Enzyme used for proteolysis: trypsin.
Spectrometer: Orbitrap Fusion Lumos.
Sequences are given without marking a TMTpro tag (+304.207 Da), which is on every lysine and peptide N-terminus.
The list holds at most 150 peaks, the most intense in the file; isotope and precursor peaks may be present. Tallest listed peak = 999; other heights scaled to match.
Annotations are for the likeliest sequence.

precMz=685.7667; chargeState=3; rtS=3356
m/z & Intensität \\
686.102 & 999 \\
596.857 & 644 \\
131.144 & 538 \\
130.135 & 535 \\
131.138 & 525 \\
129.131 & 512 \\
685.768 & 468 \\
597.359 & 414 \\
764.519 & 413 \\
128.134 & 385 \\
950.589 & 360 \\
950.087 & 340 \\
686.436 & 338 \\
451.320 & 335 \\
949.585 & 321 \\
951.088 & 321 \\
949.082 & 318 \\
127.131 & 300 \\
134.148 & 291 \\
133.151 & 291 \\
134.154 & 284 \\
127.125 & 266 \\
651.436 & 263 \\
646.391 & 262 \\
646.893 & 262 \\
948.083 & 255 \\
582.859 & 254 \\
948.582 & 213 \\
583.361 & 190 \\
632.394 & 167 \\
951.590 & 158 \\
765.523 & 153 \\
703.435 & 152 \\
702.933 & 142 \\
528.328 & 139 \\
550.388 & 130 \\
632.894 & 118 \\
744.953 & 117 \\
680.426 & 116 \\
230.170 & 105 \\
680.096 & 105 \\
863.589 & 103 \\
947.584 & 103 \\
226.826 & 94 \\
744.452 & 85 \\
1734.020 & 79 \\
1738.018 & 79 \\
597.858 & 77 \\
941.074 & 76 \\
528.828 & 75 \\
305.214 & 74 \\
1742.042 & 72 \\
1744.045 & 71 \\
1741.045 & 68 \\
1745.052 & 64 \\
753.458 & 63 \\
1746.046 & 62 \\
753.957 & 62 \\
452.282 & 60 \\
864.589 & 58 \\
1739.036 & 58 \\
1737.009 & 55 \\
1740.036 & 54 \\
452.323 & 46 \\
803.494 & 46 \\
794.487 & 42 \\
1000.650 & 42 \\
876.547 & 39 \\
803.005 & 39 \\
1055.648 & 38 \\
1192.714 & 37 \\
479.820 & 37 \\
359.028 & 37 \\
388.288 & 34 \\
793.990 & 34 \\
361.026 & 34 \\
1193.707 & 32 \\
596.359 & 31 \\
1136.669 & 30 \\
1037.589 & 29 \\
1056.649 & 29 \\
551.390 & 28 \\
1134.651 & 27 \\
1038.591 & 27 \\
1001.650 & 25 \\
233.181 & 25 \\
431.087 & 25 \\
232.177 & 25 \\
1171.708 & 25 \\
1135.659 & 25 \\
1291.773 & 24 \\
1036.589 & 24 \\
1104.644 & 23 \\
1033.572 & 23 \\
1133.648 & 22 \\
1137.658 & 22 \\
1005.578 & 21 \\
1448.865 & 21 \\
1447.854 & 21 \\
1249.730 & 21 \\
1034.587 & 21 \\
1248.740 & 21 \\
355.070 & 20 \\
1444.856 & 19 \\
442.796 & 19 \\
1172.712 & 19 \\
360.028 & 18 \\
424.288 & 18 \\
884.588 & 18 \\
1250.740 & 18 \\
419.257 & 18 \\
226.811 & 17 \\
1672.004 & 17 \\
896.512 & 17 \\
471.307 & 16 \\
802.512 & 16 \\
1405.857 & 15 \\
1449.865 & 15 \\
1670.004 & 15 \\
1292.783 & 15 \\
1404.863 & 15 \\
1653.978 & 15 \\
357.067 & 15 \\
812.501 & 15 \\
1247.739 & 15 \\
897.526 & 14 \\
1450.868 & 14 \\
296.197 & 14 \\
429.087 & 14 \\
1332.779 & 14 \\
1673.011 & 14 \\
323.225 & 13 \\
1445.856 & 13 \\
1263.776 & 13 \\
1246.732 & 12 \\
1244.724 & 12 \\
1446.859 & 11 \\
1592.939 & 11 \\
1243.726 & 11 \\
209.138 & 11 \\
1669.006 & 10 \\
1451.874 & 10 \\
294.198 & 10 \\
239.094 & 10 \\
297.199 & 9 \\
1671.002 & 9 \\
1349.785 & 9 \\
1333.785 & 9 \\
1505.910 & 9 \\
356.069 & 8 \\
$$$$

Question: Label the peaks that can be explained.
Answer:
451.32 → y1
550.39 → y2
651.44 → y3
764.52 → y4
863.59 → y5
1000.65 → y6
1171.71 → y8
802.51 → y9++
452.28 → b1
884.59 → b2
442.80 → b2++
471.31 → b3++
1055.65 → b4
528.33 → b4++
1192.71 → b5
596.86 → b5++
1291.77 → b6
646.39 → b6++
1404.86 → b7
702.93 → b7++
1505.91 → b8
753.46 → b8++
744.45 → b8-H2O++
793.99 → b9-H2O++
424.29 → a1
1263.78 → a6
680.10 → precursor-NH3+++
685.77 → precursor+++
305.21 → intact tag
127.13 → reporter
127.13 → reporter
128.13 → reporter
129.13 → reporter
130.14 → reporter
131.14 → reporter
131.14 → reporter
133.15 → reporter
134.15 → reporter
134.15 → reporter
452.32 → y1 isotope
528.83 → b4++ isotope
551.39 → y2 isotope
597.36 → b5++ isotope
597.86 → b5++ 2nd isotope
646.89 → b6++ isotope
680.43 → precursor-NH3+++ isotope
686.10 → precursor+++ isotope
686.44 → precursor+++ 2nd isotope
703.44 → b7++ isotope
744.95 → b8-H2O++ isotope
753.96 → b8++ isotope
765.52 → y4 isotope
794.49 → b9-H2O++ isotope
864.59 → y5 isotope
1001.65 → y6 isotope
1056.65 → b4 isotope
1172.71 → y8 isotope
1292.78 → b6 isotope
1405.86 → b7 isotope

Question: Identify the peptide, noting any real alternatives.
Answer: FKGNHVLTVK - very high

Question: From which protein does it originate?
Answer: NADH-quinone oxidoreductase subunit I (nuoI, Q6MIR9), residues 55 to 64.

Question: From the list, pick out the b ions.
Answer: b1, b2, b3, b4, b5, b6, b7 and b8.

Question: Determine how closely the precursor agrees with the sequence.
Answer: Compared with the calculated m/z (685.7680), the error amounts to -1.9 ppm.